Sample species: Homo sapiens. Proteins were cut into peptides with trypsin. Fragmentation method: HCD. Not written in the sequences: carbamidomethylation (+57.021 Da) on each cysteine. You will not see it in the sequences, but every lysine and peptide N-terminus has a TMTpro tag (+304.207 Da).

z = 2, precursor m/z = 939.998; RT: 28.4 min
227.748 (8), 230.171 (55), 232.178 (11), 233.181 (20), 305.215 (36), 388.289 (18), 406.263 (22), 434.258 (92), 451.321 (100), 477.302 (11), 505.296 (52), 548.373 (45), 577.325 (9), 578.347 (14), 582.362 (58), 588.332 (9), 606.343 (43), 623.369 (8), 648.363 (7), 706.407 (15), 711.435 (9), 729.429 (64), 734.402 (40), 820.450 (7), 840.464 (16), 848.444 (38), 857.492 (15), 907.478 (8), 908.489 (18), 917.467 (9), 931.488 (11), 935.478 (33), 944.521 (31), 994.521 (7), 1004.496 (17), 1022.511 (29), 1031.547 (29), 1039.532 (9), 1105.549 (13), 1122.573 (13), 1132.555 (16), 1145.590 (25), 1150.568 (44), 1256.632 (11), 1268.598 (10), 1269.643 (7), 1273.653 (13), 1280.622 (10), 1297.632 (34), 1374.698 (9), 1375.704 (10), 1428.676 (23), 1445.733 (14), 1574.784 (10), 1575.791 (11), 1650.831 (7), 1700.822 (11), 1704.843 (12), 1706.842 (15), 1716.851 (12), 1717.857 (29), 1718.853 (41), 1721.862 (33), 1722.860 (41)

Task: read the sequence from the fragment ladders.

In neutral form, the 2+ precursor at m/z 939.998 has a mass of 1877.981 Da.

y series, read from the C-terminus, beginning at water plus a proton (19.018):
y1 451.321: +432.303 = K(+304.21)
y2 582.362: +131.041 = M
y3 729.429: +147.067 = F
y4 857.492: +128.063 = Q
y5 944.521: +87.029 = S
y6 1031.547: +87.026 = S
y7 1145.590: +114.043 = N
y8 1273.653: +128.063 = Q
y9 1374.698: +101.045 = T
y10 1445.733: +71.035 = A
What remains between the final y ion and the whole peptide (MH+)? 433.26 = E with the terminal +304.21

b series from the N-terminal end, starting value H+ (1.007):
b1 434.258: +433.251 = E with the terminal +304.21
b2 505.296: +71.038 = A
b3 606.343: +101.047 = T
b4 734.402: +128.059 = Q
b5 848.444: +114.042 = N
b6 935.478: +87.034 = S
b7 1022.511: +87.033 = S
b8 1150.568: +128.057 = Q
b9 1297.632: +147.064 = F
b10 1428.676: +131.044 = M
Remaining mass between the last b ion and MH+ - H2O: 432.30 = K(+304.21)

With a calculated mass of 1877.980 Da, EATQNSSQFMK is the matched peptide.

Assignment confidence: almost certain, 99%
Fragment annotation:
451.321: y1
434.258: b1
729.429: y3
582.362: y2
505.296: b2
1150.568: b8
606.343: b3
734.402: b4
848.444: b5
305.215: whole tag
1297.632: b9
935.478: b6
944.521: y5
1031.547: y6
1022.511: b7
1145.590: y7
1428.676: b10
406.263: a1
1004.496: b7-H2O
1132.555: b8-H2O
840.464: y4-NH3
706.407: a4
857.492: y4
578.347: a3
1445.733: y10
1122.573: a8
1273.653: y8
477.302: a2
931.488: prec-NH3++
1256.632: y8-NH3
1375.704: y9 iso1
588.332: b3-H2O
917.467: b6-H2O
1374.698: y9
907.478: a6
1269.643: a9
820.450: a5